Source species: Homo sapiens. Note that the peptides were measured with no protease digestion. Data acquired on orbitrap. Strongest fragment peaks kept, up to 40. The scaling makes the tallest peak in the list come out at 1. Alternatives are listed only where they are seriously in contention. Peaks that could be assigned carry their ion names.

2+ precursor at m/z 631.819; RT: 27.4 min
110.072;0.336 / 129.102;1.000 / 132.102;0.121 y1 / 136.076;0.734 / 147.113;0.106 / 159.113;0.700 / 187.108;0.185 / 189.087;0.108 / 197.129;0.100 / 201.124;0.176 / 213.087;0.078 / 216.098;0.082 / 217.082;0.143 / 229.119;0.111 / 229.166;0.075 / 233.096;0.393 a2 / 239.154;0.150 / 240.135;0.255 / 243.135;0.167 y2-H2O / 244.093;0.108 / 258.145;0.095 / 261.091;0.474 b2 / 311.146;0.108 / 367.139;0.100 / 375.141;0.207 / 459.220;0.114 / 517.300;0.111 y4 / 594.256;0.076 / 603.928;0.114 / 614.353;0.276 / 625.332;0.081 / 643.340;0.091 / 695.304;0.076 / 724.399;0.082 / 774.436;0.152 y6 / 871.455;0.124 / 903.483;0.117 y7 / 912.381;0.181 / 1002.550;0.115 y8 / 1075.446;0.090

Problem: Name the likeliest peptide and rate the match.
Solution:
1. MEVEKEKQEL (secure)

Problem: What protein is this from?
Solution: Nucleoprotein TPR (TPR, P12270), residues 1009 to 1018.

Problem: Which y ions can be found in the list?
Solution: y1, y4, y6, y7 and y8.

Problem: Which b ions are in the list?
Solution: b2.

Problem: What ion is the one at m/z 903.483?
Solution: That's y7 at m/z 903.483, in other words the last 7 residues (EKEKQEL), charge 1+.